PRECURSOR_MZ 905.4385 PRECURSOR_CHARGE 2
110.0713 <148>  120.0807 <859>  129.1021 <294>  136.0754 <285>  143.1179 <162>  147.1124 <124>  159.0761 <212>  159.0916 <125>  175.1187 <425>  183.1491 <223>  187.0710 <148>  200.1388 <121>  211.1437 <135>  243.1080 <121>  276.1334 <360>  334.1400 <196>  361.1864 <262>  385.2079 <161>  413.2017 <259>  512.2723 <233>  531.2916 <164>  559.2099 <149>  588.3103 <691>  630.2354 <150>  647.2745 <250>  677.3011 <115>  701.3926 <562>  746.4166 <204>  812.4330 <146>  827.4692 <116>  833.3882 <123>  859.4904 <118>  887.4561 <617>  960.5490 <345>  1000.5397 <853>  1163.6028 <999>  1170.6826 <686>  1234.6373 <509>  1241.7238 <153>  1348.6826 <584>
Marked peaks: 175.12 y1+ +R; 361.19 y3+ +GE; 531.29 y5+ +GL; 588.31 y6+ +G; 701.39 y7+ +L; 887.46 y8+ +E(cam); 1000.54 y9+ +L; 1163.60 y10+ +Y; 1234.64 y11+ +A; 1348.68 y12+ +N; 187.07 b2+ +DA; 334.14 b3+ +F; 647.27 b6+ +QNA; 559.21 b5-NH3+; 159.08 a2+; 243.11 internal QN; 276.13 internal FQ; 120.08 imm F; 136.08 imm Y
ID: DAFQNAYLE(cam)LGGLGER
ID confidence: fairly confident
PTMs: carbamidomethylation on E9
Calculated monoisotopic mass: 1808.8693 Da
Explained intensity: 67%
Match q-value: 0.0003
Protein: Sodium/potassium-transporting ATPase subunit alpha-1 (ATP1A1, P18907)
Taxon: Equus caballus
Precursor neutral mass: 1808.862 Da
Order not shown by the fragments: D1-A2, G12-L13, G14-E15

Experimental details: Sample: Equus caballus. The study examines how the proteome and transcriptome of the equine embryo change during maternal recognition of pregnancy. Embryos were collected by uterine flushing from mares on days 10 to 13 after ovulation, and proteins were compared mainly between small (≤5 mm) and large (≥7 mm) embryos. Experimental condition: material: embryo (conceptus). Proteolysis: trypsin. Instrument: Q Exactive HF; fragmentation: HCD.